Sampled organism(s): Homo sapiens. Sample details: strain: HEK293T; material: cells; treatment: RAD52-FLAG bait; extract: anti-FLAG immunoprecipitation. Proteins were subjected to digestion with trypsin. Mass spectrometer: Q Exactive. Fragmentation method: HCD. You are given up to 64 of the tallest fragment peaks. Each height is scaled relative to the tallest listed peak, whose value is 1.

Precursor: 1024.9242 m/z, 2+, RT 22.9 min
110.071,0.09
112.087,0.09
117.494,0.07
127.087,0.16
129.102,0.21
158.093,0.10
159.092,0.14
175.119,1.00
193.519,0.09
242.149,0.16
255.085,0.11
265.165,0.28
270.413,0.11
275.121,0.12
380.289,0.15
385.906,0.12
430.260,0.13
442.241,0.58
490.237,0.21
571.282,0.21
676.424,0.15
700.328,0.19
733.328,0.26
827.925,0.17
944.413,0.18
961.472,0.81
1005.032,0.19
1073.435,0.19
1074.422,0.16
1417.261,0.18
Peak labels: 175.119 -> y_1 +R | 490.237 -> y_3 +WE | 733.328 -> y_6 +GGE | 442.241 -> b_3 +[+57.0215]-RLD | 571.282 -> b_4 +E | 700.328 -> b_5 +E | 1073.435 -> b_8 +EED | 158.093 -> y_1-NH3 | 1074.422 -> y_9-NH3 | 112.087 -> immonium R-NH3 | 159.092 -> immonium W
Top hit: [+57.0215]-RLDEEEEDNEGGEWER
Estimated confidence: 35%